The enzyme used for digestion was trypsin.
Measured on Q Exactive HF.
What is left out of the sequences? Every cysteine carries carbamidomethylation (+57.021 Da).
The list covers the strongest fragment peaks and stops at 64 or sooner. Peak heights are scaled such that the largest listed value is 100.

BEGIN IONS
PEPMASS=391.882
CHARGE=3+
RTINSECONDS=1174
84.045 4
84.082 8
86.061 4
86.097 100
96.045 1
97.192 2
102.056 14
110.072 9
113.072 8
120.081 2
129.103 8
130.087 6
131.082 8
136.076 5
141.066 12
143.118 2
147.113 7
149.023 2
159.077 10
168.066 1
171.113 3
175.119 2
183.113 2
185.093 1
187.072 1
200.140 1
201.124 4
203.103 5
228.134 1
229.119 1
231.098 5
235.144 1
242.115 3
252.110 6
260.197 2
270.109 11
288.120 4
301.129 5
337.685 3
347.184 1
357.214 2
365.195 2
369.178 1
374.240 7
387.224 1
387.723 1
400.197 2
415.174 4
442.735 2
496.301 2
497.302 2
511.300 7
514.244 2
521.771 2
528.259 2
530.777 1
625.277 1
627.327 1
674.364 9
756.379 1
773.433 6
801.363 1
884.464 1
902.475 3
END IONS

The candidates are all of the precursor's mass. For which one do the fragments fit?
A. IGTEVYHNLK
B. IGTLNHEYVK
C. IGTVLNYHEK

A
Matched b and y ions per candidate: 11 for A, 4 for B and 4 for C.

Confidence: 0.99
Peak assignments: y1 (147.113), y2 (260.197), y3 (374.240), y4 (511.300), y5 (674.364), y5²⁺ (337.685), y6 (773.433), y6²⁺ (387.224), y7 (902.475), y9²⁺ (530.777), b2 (171.113), y1-H2O (129.103), y1-NH3 (130.087), y3-NH3 (357.214), y7-H2O (884.464), y7-H2O²⁺ (442.735), y9-H2O²⁺ (521.771), a2 (143.118), int(GT-CO) (131.082), int(GT-H2O) (141.066), int(GT) (159.077), int(NL-CO) (200.140), int(EV-CO) (201.124), int(TE-CO) (203.103), int(NL) (228.134), int(EV) (229.119), int(TE) (231.098), int(HN) (252.110), int(GTE-H2O) (270.109), int(GTE) (288.120), int(YH) (301.129), int(HNL) (365.195), int(VYH) (400.197), int(YHN) (415.174), int(VYHN) (514.244), int(YHNL) (528.259), imm. E-H2O (84.045), imm. K-NH3 (84.082), imm. L/I (86.097), imm. E (102.056), imm. H (110.072), imm. Y (136.076)